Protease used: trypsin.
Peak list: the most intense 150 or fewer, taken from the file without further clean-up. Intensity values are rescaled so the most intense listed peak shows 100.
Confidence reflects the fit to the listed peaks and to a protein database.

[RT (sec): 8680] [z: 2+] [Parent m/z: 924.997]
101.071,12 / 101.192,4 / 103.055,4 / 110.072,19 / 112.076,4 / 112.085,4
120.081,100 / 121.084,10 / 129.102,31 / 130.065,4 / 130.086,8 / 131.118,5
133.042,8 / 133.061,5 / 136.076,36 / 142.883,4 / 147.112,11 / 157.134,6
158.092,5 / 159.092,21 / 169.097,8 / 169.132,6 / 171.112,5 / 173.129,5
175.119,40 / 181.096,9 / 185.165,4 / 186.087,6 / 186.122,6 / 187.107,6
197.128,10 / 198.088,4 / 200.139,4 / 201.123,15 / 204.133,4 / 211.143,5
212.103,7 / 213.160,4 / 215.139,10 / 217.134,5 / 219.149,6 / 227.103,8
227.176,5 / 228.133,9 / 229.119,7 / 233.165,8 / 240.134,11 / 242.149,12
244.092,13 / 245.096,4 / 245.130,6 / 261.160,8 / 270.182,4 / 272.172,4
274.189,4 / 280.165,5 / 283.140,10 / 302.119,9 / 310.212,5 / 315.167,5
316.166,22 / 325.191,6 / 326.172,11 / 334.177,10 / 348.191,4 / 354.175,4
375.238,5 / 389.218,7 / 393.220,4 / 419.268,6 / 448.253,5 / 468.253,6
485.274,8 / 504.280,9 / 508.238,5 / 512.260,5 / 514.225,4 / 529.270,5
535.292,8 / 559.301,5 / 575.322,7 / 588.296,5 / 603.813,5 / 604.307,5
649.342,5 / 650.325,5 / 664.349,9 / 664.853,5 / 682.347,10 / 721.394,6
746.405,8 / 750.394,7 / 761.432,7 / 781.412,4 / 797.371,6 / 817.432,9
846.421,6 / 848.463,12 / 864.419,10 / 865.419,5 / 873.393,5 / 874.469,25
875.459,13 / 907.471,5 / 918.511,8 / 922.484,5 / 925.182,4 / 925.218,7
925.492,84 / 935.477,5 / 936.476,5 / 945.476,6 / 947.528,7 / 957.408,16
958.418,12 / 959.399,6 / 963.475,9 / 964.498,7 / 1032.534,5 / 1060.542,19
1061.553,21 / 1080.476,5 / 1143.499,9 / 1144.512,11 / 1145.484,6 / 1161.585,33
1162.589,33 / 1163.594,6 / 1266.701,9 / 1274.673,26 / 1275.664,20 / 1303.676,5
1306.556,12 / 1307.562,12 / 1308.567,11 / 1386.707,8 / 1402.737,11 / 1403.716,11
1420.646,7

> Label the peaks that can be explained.
101.07 immonium Q | 120.08 immonium F | 121.08 immonium F isotope | 158.09 y1-NH3 | 159.09 immonium W | 169.10 b2-H2O | 175.12 y1 | 187.11 b2 | 242.15 int. GAL | 316.17 b3-H2O | 334.18 b3 | 348.19 int. SFL | 375.24 y3 | 389.22 int. FLQ | 504.28 y4 | 575.32 b5 | 746.41 y6 | 817.43 y7 | 874.47 y8 | 875.46 y15++ | 1032.53 b9 | 1060.54 y9 | 1061.55 y9 isotope | 1161.59 y10 | 1162.59 y10 isotope | 1163.59 y10 2nd isotope | 1274.67 y11 | 1402.74 y12

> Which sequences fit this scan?
* VSFLQITWGALEESLR 0.99

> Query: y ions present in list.
y1, y3, y4, y6, y7, y8, y9, y10, y11, y12 and y15.

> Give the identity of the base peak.
m/z 120.081: immonium F, the immonium ion of phenylalanine.